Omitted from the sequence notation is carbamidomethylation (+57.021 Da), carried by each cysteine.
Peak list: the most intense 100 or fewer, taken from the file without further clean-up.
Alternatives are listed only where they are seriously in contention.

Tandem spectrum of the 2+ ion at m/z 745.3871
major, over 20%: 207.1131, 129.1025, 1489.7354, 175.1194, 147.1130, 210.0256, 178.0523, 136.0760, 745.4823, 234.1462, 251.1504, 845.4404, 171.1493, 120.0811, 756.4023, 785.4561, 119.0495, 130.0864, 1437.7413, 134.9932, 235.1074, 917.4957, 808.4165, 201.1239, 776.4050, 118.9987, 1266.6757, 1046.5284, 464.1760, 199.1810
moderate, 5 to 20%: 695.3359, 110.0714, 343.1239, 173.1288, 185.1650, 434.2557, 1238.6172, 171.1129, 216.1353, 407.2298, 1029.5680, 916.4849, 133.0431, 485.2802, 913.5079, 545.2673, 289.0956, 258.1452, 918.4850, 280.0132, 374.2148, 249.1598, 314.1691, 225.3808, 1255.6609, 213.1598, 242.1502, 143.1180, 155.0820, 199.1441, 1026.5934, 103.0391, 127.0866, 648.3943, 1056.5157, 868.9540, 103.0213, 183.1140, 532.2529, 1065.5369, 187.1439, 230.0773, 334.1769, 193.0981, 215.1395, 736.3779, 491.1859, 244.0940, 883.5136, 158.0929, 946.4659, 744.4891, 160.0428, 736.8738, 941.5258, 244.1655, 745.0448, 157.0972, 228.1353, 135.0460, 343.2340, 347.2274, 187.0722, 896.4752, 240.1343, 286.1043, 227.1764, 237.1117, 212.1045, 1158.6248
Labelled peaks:
a2: 207.1131
y1-H2O: 129.1025
y1: 147.1130
y2: 234.1462
Imm-F: 120.0811
y7: 785.4561
y1-NH3: 130.0864
b2: 235.1074
b4: 464.1760
Imm-H: 110.0714
y4: 434.2557
b11-H2O: 1238.6172
y2-H2O: 216.1353
y8: 913.5079
y11: 1255.6609
y9: 1026.5934
y6: 648.3943
b9: 1056.5157
p-H2O++: 736.3779
p-H2O++ isotope: 736.8738
y3: 347.2274
y8-NH3: 896.4752
Possible sequences:
- SFNDLQHTLSLSK | 99%
Modifications: none; Formula: C65H104N18O22; Mass error: +1.6 ppm; Bonds covered: 9 of 12; Protein match: Vacuole transporter chaperone complex subunit 5 (VTC5, P38966); Protein positions: 327-339; Taxon: Saccharomyces cerevisiae; Observed mass: 1488.760 Da

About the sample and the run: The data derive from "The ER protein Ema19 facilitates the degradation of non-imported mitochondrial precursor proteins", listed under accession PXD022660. The study's record names Chlamydomonas reinhardtii and Saccharomyces cerevisiae. Sample details: material: cell lysate; medium: full medium with 2% glucose; extract: GFP-Trap co-immunoprecipitation, on-bead tryptic digest. Digested with trypsin. These spectra were measured on Q Exactive HF. Fragment m/z values are singly charged equivalents where a charge could be assigned, and as recorded otherwise.